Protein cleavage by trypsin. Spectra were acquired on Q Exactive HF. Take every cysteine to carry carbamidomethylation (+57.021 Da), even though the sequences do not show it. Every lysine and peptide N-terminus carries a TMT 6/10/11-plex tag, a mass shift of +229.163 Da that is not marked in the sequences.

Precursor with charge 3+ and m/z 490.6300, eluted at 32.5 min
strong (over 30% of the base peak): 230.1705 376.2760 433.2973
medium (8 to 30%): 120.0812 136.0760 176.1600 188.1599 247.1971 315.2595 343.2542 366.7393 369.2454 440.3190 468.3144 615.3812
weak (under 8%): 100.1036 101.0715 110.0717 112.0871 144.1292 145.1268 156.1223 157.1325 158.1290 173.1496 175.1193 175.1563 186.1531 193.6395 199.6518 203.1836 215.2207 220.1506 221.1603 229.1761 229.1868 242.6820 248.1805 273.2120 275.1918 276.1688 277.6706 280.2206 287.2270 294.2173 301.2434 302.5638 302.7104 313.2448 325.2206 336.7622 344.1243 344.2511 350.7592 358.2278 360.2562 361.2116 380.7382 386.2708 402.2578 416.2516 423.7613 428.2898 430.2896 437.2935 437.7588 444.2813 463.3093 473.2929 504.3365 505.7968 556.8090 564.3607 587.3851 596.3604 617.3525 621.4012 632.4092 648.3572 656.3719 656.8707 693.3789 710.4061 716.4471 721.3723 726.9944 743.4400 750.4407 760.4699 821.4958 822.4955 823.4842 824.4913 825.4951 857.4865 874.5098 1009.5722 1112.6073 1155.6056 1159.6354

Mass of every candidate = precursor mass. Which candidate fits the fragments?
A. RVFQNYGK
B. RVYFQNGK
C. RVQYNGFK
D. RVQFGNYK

A, sequence RVFQNYGK. How many b and y ions does each candidate match? 11 for A, 4 for B, 4 for C and 7 for D.

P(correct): 0.99
Annotation: 230.1705 (cleaved tag) | 376.2760 (y1) | 433.2973 (y2) | 136.0760 (imm Y) | 120.0812 (imm F) | 468.3144 (b2-NH3) | 615.3812 (b3-NH3) | 193.6395 (b1++) | 632.4092 (b3) | 596.3604 (y3) | 743.4400 (b4-NH3) | 101.0715 (imm Q) | 874.5098 (b5) | 437.7588 (b5++) | 710.4061 (y4) | 857.4865 (b5-NH3) | 386.2708 (b1) | 760.4699 (b4) | 693.3789 (y4-NH3) | 380.7382 (b4++) | 112.0871 (imm R-NH3)